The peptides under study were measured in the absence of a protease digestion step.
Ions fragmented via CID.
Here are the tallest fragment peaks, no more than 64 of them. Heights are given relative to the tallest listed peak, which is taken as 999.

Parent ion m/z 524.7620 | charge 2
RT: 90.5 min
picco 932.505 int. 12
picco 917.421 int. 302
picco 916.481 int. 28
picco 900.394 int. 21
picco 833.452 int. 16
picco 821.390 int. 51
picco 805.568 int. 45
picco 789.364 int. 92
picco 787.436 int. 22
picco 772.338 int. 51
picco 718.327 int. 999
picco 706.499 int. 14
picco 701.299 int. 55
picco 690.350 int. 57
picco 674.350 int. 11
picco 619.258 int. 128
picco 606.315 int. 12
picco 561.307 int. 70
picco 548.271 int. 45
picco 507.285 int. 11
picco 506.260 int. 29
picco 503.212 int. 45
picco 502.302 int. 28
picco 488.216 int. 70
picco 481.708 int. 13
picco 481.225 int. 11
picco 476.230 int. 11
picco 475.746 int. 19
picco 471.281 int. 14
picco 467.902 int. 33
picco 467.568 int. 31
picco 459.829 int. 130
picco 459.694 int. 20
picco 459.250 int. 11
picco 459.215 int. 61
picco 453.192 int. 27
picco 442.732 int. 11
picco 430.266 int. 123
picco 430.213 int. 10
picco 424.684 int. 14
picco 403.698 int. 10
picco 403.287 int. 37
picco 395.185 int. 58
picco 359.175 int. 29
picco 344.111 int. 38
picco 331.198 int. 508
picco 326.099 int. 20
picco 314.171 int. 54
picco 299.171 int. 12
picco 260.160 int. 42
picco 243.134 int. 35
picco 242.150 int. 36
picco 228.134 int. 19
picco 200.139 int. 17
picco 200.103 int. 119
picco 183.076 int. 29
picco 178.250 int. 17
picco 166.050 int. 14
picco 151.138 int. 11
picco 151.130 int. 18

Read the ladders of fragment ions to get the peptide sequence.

The precursor has m/z 524.7620 and charge 2+, which gives a neutral mass of 1047.509 Da.

Starting from water plus a proton (19.018), the y series reads from the C-terminus:
y2 260.160: +241.142 = tentatively L/I + Q, order unknown
y3 331.198: +71.038 = A
y4 430.266: +99.068 = V
y5 561.307: +131.041 = M
y6 690.350: +129.043 = E
y7 821.390: +131.040 = M
From the final y ion to the whole peptide (MH+): 227.13 = tentatively A + R, or L/I + N, or Q + V, order unknown

b ladder, starting at 1.007 for a proton, read from the N-terminus:
b2 228.134: +227.127 = tentatively A + R, or L/I + N, or Q + V, order unknown
b3 359.175: +131.041 = M
b4 488.216: +129.041 = E
b5 619.258: +131.042 = M
b6 718.327: +99.069 = V
b7 789.364: +71.037 = A
b8 917.421: +128.057 = Q
From the last b ion to the whole peptide (MH+, less water): 113.09 = L/I

Putting the steps together: <227.127>MEMVAQL. This is not a full sequence. I and L are not distinguished.

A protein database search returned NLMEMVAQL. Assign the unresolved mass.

Gap 227.127 -> NL (227.127)
Peptide mass: 1047.509 Da (calculated).

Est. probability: 0.99
Peak assignments: internal AQ = 200.103 | a2 = 200.139 | b2 = 228.134 | y2-H2O = 242.150 | y2-NH3 = 243.134 | y2 = 260.160 | internal VAQ = 299.171 | y3-NH3 = 314.171 | y3 = 331.198 | b3 = 359.175 | internal MVAQ = 430.213 | y4 = 430.266 | b4 = 488.216 | y5 = 561.307 | b5 = 619.258 | y6 = 690.350 | b6-NH3 = 701.299 | b6 = 718.327 | b7-NH3 = 772.338 | b7 = 789.364 | y7 = 821.390 | b8-NH3 = 900.394 | b8 = 917.421